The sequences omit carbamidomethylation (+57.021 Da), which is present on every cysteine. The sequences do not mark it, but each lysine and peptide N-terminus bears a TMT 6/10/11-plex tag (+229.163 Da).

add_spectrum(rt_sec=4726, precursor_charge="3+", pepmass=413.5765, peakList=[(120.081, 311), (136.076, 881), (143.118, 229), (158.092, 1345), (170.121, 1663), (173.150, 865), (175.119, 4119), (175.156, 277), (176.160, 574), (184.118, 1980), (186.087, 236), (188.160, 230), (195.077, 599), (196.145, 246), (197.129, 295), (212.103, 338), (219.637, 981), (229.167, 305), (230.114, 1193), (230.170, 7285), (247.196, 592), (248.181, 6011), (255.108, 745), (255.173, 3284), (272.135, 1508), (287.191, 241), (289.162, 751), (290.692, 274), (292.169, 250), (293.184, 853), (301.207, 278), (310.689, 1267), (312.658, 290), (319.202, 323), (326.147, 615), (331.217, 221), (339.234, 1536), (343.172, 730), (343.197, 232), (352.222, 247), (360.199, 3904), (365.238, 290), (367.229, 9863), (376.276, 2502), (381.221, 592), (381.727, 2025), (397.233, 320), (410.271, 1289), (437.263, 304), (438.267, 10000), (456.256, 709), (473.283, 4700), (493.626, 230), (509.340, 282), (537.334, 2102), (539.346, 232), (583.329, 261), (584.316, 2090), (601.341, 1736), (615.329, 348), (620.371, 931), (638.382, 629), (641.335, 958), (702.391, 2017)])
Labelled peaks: 158.092 [y(1)-17], 175.119 [y(1)], 184.118 [b(1)(2+)], 186.087 [int(AN)], 212.103 [int(TQ-18)], 219.637 [b(2)(2+)], 230.114 [int(TQ)], 230.170 [intact tag], 272.135 [y(2)-17], 289.162 [y(2)], 310.689 [b(4)-18(2+)], 339.234 [a(1)], 343.172 [y(3)-17], 343.197 [int(TQL)], 360.199 [y(3)], 367.229 [b(1)], 410.271 [a(2)], 438.267 [b(2)], 456.256 [y(4)-17], 473.283 [y(4)], 509.340 [a(3)], 537.334 [b(3)], 584.316 [y(5)-17], 601.341 [y(5)], 620.371 [b(4)-18], 638.382 [b(4)], 702.391 [y(6)]
Candidate: HAVTQLANR
Match probability: 0.99
Alternatives: none
Modified residues: only the fixed ones; Chemical formula: C50[13C]4H92N17[15N]O15; Calculated mass: 1237.7094 Da; Precursor error: -1.4 ppm; Intensity explained: 69%; Bonds covered: 8 of 8; Neutral mass: 1237.708 Da; Cleavage: one end was not made by the enzyme

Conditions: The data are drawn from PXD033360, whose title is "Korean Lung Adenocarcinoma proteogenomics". The origin of the sample is Homo sapiens. Proteogenomic study of lung adenocarcinoma in never-smokers lacking EGFR and ALK alterations, integrating genome, transcriptome and TMT-based proteome and phosphoproteome of tumors and adjacent normal tissue. Tumors were classified into proliferation, immune, angiogenesis and metabolism subgroups with distinct outcomes. Each run is one high-pH fraction of a TMT 10-plex set mixing several patients' samples. The protein sample was treated with trypsin for digestion. Spectra from Q Exactive, fragmentation method HCD.